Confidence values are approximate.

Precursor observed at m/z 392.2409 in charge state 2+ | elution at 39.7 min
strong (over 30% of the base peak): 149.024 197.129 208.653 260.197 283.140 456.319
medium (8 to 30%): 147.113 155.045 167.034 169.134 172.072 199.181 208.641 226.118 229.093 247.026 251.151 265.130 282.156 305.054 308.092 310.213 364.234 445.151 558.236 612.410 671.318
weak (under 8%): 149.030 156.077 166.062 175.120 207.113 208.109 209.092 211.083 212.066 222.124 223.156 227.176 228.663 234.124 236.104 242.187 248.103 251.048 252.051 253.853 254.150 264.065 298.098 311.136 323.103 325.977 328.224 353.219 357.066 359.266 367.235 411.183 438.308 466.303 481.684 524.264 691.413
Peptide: GNGVPVLK
Estimated probability: 99%
Elemental formula: C35H62N10O10
Precursor error: +2.8 ppm
Intensity explained: 35%
Backbone bonds with an ion: 6 of 7
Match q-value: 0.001
What each peak is:
147.113: y1
155.045: b2-NH3
172.072: b2
211.083: b3-H2O
212.066: b3-NH3
228.663: y4^2
229.093: b3
242.187: y2-H2O
254.150: internal GVP
260.197: y2
310.213: internal PVL
311.136: b4-NH3
353.219: internal GVPV
359.266: y3
438.308: y4-H2O
456.319: y4
612.410: y6

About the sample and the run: Taxonomy: Mus musculus. Sample conditions: material: cerebrospinal fluid. For digestion, trypsin was used. Precursors were fragmented using HCD; instrument: Q Exactive HF.